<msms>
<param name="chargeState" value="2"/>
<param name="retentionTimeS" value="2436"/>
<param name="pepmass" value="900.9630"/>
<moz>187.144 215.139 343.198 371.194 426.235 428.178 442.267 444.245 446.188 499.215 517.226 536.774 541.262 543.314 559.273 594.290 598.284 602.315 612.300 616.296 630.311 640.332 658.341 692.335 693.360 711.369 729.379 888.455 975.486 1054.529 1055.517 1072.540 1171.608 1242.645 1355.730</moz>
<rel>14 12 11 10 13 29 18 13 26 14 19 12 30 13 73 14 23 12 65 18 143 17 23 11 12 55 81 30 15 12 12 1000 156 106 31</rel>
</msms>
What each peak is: y7+ = 692.335 | y9+ +PV = 888.455 | y10+ +S = 975.486 | y11+ +P = 1072.540 | y11++ = 536.774 | y12+ +V = 1171.608 | y13+ +A = 1242.645 | y14+ +L = 1355.730 | b5+ = 446.188 | b6+ +L = 559.273 | b7+ +A = 630.311 | b8+ +V = 729.379 | y11-H2O+ = 1054.529 | y11-NH3+ = 1055.517 | b5-H2O+ = 428.178 | b6-H2O+ = 541.262 | b7-H2O+ = 612.300 | b8-H2O+ = 711.369 | a7+ = 602.315 | int. SALA = 343.198 | int. SPVS = 371.194
Top hit: AN(deam)TSALAVPSPVSNSASAR (prob. 90%)
Mods: deamidation on N2 | Elemental formula: C74H125N23O29 | Monoisotopic mass: 1799.9014 Da | Matched intensity: 90% | Protein: Laminin subunit beta-2 (LAMB2, P55268) | Measured neutral mass: 1799.911 Da | Order not fixed by the main ion series: A1-A5, P11-V12, S13-R19

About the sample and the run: Species of origin: Homo sapiens. Sample details: strain: U2OS; material: cells; method: Q Exactive HF; fraction: F4. The protease used was trypsin. Precursor fragmentation: HCD.